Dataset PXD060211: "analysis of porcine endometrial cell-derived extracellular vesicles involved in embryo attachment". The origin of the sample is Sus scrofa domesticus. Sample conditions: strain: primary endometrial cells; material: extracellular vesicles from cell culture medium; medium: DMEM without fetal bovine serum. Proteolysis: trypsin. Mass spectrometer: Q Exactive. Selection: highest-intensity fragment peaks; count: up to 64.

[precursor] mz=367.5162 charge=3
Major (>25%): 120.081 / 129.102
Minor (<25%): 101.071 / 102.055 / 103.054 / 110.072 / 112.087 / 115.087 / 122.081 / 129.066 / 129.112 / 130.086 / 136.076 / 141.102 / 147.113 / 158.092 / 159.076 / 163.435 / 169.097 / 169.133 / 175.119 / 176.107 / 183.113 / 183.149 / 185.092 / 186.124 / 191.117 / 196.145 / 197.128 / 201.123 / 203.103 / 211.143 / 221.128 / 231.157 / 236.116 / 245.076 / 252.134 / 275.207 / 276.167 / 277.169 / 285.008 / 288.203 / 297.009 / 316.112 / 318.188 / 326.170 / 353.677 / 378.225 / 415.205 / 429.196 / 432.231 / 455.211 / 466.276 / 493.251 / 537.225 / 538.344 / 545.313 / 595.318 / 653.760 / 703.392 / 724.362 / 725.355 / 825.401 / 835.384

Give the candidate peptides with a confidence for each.
GAFTEEYKR - near certain

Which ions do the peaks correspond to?
101.071: a2, 102.055: imm. E, 112.087: imm. R-NH3, 120.081: imm. F, 129.066: b2, 129.112: imm. R, 136.076: imm. Y, 158.092: y1-NH3, 175.119: y1, 353.677: y5-H2O^2+, 466.276: y3, 595.318: y4, 724.362: y5, 825.401: y6

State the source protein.
2',3'-cyclic-nucleotide 3'-phosphodiesterase (CNP, A0A4X1U7M1), residues 95 to 103; the same sequence is also encoded elsewhere (other genes: 3).